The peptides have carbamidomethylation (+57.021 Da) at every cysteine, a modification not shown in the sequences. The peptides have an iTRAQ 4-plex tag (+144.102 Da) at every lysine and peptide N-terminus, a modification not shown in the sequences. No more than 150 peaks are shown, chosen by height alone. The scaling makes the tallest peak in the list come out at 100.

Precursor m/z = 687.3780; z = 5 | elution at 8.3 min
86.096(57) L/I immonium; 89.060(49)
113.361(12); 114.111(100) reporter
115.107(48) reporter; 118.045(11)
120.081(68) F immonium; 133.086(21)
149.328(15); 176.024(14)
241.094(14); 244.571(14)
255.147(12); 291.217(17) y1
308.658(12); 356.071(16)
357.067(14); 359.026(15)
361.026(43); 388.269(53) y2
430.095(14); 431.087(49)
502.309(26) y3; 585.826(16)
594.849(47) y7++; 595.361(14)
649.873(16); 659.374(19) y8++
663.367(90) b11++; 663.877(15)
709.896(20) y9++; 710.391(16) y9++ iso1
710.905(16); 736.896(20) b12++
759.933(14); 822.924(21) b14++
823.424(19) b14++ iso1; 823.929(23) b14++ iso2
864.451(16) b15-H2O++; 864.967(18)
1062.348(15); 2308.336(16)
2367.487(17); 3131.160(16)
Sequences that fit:
* LDLQNGRIDGVFGDTAVVTEWLKDNPK - 0.90
Modified residues: only the fixed ones
Chemical formula: C145[13C]9H246N39[15N]3O46
Monoisotopic mass: 3431.8414 Da
Matched intensity: 57%
Cleavages seen: 9 of 26
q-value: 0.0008
Neutral mass: 3431.854 Da

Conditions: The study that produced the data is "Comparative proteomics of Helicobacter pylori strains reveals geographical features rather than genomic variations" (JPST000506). The protein sample was treated with trypsin for digestion.